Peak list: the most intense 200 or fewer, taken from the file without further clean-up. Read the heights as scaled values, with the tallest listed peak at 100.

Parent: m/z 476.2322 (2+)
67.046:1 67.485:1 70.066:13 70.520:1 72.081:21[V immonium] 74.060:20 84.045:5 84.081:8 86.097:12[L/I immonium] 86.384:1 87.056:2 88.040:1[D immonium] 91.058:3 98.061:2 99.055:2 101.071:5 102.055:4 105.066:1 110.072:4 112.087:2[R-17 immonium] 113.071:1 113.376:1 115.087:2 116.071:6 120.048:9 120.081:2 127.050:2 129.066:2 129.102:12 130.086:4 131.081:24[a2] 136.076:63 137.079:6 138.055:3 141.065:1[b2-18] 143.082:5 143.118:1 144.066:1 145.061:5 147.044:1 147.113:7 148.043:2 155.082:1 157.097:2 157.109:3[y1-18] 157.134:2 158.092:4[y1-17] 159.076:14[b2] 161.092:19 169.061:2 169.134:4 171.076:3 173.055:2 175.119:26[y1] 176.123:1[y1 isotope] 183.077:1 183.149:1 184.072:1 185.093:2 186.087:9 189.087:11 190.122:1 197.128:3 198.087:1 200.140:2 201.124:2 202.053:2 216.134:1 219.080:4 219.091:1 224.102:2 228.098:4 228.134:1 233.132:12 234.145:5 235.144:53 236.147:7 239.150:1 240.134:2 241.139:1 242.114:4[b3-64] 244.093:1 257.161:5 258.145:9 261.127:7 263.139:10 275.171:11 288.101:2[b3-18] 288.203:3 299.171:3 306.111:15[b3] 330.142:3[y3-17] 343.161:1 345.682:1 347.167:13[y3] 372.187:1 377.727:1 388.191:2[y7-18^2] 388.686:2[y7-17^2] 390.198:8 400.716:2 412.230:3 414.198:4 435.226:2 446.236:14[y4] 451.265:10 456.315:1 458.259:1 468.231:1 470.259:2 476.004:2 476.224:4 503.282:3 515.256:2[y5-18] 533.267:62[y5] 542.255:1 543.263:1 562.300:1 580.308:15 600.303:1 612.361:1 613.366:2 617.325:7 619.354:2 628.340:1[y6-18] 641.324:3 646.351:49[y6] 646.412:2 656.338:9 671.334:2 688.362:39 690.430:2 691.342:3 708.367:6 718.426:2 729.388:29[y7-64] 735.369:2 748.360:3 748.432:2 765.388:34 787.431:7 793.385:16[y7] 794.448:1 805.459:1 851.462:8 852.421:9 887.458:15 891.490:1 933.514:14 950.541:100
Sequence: SAM[Oxidation]LSVGDR
Probability correct: 0.99
Mods: oxidation on M3 | Elemental formula: C37H66N12O15S | Calculated monoisotopic mass: 950.4491 Da | Precursor mass error: +0.8 ppm | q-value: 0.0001 | Measured neutral mass: 950.450 Da | Residues whose order the peaks leave open: S1-A2, G7-D8

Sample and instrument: The sample was prepared from Nitrososphaera viennensis EN76. The sample: strain: EN76; material: membrane fraction; medium: freshwater medium with ammonium chloride and pyruvate; setting: continuous bioreactor culture; extract: n-dodecyl-beta-D-maltoside solubilised membrane proteins, gel bands. The digest was prepared with trypsin. Data were collected on Q Exactive HF. Charge deconvolution was applied to those fragments whose charge was readable.